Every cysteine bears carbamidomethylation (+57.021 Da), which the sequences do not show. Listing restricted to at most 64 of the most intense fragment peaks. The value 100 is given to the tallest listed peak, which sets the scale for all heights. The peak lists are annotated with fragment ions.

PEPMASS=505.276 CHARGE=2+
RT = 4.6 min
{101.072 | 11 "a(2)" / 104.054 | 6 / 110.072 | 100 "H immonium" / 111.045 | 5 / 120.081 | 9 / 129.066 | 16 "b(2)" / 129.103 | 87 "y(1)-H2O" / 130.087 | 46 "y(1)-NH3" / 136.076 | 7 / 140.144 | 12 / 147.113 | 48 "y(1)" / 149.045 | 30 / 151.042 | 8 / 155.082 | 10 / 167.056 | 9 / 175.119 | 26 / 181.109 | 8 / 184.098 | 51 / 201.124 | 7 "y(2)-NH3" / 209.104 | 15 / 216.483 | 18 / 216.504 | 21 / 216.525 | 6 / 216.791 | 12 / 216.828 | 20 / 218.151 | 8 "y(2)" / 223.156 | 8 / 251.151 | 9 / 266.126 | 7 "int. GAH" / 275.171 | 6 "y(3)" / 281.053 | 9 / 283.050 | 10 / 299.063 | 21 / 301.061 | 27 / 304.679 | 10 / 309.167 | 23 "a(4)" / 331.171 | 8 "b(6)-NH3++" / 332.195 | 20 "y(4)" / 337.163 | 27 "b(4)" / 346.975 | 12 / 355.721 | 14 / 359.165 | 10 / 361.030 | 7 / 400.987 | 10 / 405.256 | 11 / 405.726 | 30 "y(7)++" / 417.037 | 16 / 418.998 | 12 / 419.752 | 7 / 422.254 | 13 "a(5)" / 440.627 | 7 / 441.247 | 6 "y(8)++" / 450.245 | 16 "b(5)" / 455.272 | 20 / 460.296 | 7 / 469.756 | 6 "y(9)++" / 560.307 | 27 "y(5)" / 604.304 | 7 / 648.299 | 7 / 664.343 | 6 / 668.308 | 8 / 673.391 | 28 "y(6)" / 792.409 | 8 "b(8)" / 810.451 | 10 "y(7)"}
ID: AGAHLK[+100.0160]GGAK
Match confidence: 99%
Theoretical neutral mass: 1008.5352 Da
Matched intensity: 51%
Backbone bonds with an ion: 9 of 9
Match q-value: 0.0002
Residues whose order the peaks leave open: none

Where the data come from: Taxonomy: Mus musculus. The sample: strain: C57BL/6; material: brain tissue; treatment: sham (saline injection); time: 3 days after surgery; extract: succinyllysine-enriched peptides. The protein sample was treated with trypsin for digestion. Instrument used: Q Exactive HF. Fragmentation used: HCD.